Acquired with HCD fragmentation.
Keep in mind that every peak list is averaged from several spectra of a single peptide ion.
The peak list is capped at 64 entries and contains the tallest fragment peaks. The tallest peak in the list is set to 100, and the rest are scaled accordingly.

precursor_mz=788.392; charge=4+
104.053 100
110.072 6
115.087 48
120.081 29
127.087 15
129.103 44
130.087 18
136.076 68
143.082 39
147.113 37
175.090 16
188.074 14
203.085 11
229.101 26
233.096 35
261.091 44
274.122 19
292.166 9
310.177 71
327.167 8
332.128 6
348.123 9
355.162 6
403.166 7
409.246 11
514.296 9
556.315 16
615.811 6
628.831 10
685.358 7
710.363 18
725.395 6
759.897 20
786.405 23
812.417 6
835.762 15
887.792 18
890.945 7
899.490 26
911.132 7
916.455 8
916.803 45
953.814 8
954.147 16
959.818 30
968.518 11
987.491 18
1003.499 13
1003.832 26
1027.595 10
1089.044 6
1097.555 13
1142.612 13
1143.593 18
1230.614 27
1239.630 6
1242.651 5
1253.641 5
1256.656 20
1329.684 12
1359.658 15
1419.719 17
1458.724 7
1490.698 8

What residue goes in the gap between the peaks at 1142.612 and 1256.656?
They sit 114.044 apart, and that matches asparagine (N) (residue mass 114.043).

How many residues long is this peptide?
The peptide has 28 residues.

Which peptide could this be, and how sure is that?
1. AAMESGVATRPIADFDVYNDKLTEFVYK, probability 99%

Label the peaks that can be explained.
104.053 -> imm(M); 310.177 -> y2; 136.076 -> imm(Y); 115.087 -> a2; 916.803 -> y24+++; 261.091 -> int. ME; 129.103 -> y1-H2O; 143.082 -> b2; 147.113 -> y1; 233.096 -> int. ME-CO; 959.818 -> y25+++; 120.081 -> imm(F); 1003.832 -> y26+++ isotope; 899.490 -> y7; 786.405 -> y6; 1256.656 -> y10; 759.897 -> y12++; 274.122 -> b3; 130.087 -> y1-NH3; 887.792 -> y23+++; 710.363 -> y11++; 1419.719 -> y11; 175.090 -> int. AM-CO; 556.315 -> y4; 835.762 -> y21+++; 1142.612 -> y9; 1003.499 -> y26+++; 409.246 -> y3; 203.085 -> int. AM; 628.831 -> y10++; 348.123 -> int. MES; 514.296 -> y8++; 292.166 -> y2-H2O; 685.358 -> y5; 403.166 -> b4; 890.945 -> y14++; 1089.044 -> y18++; 332.128 -> int. AME; 1239.630 -> y10-NH3